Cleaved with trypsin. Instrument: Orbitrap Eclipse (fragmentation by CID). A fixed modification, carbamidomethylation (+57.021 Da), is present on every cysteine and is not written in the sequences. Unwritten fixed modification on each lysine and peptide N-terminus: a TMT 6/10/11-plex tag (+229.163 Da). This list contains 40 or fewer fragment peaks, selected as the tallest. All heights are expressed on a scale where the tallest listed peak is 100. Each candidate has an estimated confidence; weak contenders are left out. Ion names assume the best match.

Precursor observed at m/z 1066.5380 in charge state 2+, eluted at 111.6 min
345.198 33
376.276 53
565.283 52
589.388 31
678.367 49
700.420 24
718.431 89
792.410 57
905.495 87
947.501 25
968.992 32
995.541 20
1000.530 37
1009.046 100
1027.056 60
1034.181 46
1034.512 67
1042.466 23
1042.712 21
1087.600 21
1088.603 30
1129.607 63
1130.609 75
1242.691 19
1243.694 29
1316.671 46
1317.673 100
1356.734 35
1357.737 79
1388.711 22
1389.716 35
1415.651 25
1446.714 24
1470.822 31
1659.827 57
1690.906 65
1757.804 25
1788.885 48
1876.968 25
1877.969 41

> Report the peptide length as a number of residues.
The peptide is 14 residues long.

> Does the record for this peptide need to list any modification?
Yes, phosphorylation on S8.

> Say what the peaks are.
y1 +K = 376.276, y3 +NV = 589.388, y4 +E = 718.431, y6 +ND = 947.501, b1 +D = 345.198, b3 +GY = 565.283, b4 +I = 678.367, b5 +N = 792.410, b6 +L = 905.495, y4-18 = 700.420, y8-98 = 1129.607, y9-98 = 1242.691, y10-98 = 1356.734, b8-98 = 1087.600, b10-98 = 1316.671, y8-98 isotope = 1130.609, y9-98 isotope = 1243.694

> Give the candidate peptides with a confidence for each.
DGYINLLS(+79.97)NDENVK, 99%

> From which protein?
DNA repair protein rhp16, putative (PF3D7_1250800, Q8I4S6), residues 1406 to 1419.